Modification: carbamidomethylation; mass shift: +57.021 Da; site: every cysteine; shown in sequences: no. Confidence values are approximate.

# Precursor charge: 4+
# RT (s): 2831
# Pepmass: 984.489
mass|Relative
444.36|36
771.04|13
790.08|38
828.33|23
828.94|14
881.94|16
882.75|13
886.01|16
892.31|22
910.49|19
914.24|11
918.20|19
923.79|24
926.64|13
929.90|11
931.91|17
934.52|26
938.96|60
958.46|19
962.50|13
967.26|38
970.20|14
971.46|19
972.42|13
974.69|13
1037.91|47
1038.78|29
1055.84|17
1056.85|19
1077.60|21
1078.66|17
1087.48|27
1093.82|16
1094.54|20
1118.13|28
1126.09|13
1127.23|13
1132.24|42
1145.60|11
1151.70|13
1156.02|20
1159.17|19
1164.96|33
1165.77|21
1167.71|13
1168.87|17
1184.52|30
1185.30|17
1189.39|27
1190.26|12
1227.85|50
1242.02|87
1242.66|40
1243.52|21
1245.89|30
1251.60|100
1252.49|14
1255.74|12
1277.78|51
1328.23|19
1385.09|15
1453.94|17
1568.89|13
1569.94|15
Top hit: ALADNTALRAGLNTAN(deam)GHVTYEAVARDLGYEYVPAEK (speculative)
Neutral mass: 3933.927 Da
Explained peaks: y4 at 444.36, y20^3 at 771.04, y21^3 at 790.08, y22^3 at 828.33, b18^2 at 881.94, b9 at 926.64, b19^2 at 931.91, y18^2 at 1037.91, y30^3 at 1093.82, y20^2 at 1156.02, b33^3 at 1164.96, b12 at 1167.71, y21^2 at 1184.52, y22^2 at 1242.02, y25^2 at 1385.09, b15 at 1453.94, b16 at 1568.89, b16 M+1 at 1569.94

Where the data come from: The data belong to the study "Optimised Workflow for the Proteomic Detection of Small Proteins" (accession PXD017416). The sample was prepared from Bacillus subtilis subsp. subtilis str. 168. Sample details: strain: 168 trp+; material: cells (intracellular proteins); extract: Lys-C digest; method: LTQ Orbitrap Elite, CID. Peptide fragmentation: CID. Fragments were measured at unit resolution, so match them within 0.5 m/z.